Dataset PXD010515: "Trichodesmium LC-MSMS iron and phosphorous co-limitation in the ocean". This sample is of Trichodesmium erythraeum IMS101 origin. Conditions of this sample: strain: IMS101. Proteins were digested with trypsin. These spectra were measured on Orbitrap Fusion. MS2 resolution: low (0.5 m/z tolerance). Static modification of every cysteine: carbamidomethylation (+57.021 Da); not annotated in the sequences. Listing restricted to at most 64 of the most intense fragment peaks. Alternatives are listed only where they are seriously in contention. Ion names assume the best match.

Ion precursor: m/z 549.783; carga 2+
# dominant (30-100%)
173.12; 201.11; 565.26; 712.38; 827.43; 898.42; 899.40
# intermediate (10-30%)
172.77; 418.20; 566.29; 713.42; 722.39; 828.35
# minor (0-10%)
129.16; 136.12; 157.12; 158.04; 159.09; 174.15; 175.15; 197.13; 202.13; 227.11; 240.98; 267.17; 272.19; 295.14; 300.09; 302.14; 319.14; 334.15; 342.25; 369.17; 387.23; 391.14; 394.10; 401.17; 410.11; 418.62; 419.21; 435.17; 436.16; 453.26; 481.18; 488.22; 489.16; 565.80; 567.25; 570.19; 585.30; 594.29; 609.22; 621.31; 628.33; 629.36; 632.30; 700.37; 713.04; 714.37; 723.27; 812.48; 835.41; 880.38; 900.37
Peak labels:
y1-H2O	157.12
a2	173.12
y1	175.15
b2	201.11
b3	272.19
y3-NH3	302.14
y3	319.14
b4-H2O	369.17
b4	387.23
y4-NH3	401.17
y4	418.20
y5	565.26
y6	712.38
y7	827.43
y7+i	828.35
y8-H2O	880.38
y8	898.42
y8+i	899.40
Sequence: SLADFFVSGR, 99%
Mods: none
Source protein: Na+/solute symporter (Tery_1324, Q116C9)
Precursor neutral mass: 1097.551 Da
Order taken from the database: S1-L2, S8-G9